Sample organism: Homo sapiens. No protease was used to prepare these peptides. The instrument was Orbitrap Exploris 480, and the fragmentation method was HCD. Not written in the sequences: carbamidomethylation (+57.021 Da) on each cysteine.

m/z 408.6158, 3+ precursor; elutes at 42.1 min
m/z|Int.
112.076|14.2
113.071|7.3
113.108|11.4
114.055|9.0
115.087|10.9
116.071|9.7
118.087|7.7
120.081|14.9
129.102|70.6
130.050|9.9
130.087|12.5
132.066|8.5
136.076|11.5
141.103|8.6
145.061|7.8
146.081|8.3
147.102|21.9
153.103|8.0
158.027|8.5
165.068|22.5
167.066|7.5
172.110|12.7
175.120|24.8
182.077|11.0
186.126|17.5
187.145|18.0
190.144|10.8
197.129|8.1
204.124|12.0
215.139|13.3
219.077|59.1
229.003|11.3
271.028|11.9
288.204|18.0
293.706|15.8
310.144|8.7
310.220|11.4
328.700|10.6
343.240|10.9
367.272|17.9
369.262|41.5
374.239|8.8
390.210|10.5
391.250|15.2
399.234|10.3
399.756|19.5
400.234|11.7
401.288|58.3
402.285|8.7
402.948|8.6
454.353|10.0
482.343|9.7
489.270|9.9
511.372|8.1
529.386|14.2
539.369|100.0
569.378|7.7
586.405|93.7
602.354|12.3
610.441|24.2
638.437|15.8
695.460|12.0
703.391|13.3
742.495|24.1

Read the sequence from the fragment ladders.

Charge 3+ and m/z 408.6158 put the neutral mass of the precursor at 1222.826 Da.

y ions in order from the C-terminus, measured from water plus a proton (19.018):
y1 175.120: +156.102 = R
y2 288.204: +113.084 = L/I
y3 401.288: +113.084 = L/I
y4 529.386: +128.098 = K
y5 586.405: +57.019 = G
y(n) 742.495: +156.090 = a gap consistent with R, or G + V
Taking the last y ion from MH+ leaves 481.34 = a gap (residues unknown)

b series, N-terminal end first, starting from the mass of a proton (1.007):
b(n) 369.262: +368.255 = a gap (residues unknown)
b(n) 482.343: +113.081 = L/I
b(n) 539.369: +57.026 = G
b(n) 638.437: +99.068 = V
b(n) 695.460: +57.023 = G

Reading, N- to C-terminus: [gap 368.255]LGVGKLLR (unresolved stretches are given as masses). Any L could be I.

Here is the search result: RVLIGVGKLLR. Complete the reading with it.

368.255 = RVL (calculated 368.254)
Calculated mass 1222.824 Da; observed 1222.826 Da.

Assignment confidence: 99%
Assigned peaks:
y_1 175.120
y_2 288.204
y_3 401.288
y_4 529.386
y_5 586.405
y_5++ 293.706
y_6++ 343.240
y_7 742.495
b_3 369.262
b_4 482.343
b_5 539.369
b_6 638.437
b_7 695.460
y_4-H2O 511.372
y_5-NH3 569.378
b_2-NH3++ 120.081
a_4 454.353
a_6 610.441
internal-GK 186.126